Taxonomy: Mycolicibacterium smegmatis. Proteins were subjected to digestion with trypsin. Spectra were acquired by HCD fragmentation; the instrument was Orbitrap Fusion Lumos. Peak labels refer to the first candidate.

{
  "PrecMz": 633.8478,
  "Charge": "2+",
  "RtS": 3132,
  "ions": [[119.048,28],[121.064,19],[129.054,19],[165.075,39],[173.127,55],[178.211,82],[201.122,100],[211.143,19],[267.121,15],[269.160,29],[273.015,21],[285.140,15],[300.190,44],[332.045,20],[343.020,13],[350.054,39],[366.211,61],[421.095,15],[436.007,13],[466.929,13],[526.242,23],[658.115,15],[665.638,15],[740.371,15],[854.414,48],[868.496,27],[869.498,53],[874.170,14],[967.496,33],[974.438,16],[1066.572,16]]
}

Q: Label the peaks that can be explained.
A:
m/z 173.13: a2
m/z 201.12: b2
m/z 269.16: y2
m/z 300.19: b3
m/z 366.21: y3
m/z 526.24: y4
m/z 740.37: y6
m/z 854.41: y7
m/z 967.50: y8
m/z 1066.57: y9

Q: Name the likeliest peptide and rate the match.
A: SLVLNTLC(+57.02)PHL
ID confidence: 0.99

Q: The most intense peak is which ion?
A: The signal at m/z 201.122 corresponds to b2, namely the first 2 residues (SL), charge 1+.

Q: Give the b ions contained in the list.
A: b2 and b3.

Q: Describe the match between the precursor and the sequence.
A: By calculation the m/z is 633.8474, which means an error of +0.7 ppm.